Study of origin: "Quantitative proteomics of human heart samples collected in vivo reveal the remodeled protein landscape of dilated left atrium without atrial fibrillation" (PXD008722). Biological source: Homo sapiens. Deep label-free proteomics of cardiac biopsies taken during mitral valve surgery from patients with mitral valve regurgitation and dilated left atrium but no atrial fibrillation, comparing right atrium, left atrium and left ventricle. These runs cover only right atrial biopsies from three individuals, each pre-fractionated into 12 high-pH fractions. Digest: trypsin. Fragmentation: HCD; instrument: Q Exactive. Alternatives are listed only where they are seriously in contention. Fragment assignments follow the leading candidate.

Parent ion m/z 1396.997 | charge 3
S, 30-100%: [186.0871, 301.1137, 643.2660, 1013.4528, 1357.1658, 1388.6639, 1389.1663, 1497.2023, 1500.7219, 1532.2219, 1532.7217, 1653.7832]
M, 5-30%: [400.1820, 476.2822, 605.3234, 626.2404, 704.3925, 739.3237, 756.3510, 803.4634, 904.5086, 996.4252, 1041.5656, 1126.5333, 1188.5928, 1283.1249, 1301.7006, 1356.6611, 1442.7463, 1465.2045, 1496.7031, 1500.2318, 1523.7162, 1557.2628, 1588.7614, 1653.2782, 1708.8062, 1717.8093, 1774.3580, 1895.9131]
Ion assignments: 476.2822: y_4, 605.3234: y_5, 704.3925: y_6, 803.4634: y_7, 904.5086: y_8, 1041.5656: y_9, 1188.5928: y_10, 1388.6639: y_24^2, 1496.7031: y_26^2, 1532.2219: y_27^2, 1588.7614: y_28^2, 1653.2782: y_29^2, 186.0871: b_2, 301.1137: b_3, 400.1820: b_4, 643.2660: b_6, 756.3510: b_7, 1013.4528: b_9, 1126.5333: b_10, 1356.6611: y_24-CH4SO^2, 1523.7162: y_27-NH3^2, 1708.8062: y_30-NH3^2, 626.2404: b_6-NH3, 739.3237: b_7-NH3, 996.4252: b_9-NH3, 1357.1658: y_24-CH4SO^2 iso1, 1389.1663: y_24^2 iso1, 1497.2023: y_26^2 iso1, 1532.7217: y_27^2 iso1, 1653.7832: y_29^2 iso1
Best candidate: NADVNELQEIASEPDSTHVYNVAEFDLM(ox)HTVVESLTR (prob. 99%)
Modifications: oxidation on M28
Formula: C179H278N48O66S
Monoisotopic mass: 4187.9593 Da
Cleavages seen: 17 of 36
Protein match: Collagen alpha-1(XIV) chain (COL14A1, Q05707)
Protein's organism: Homo sapiens
Precursor neutral mass: 4187.969 Da
Residues whose order the peaks leave open: N1-A2, N5-E6, S12-E13, P14-L27, S34-R37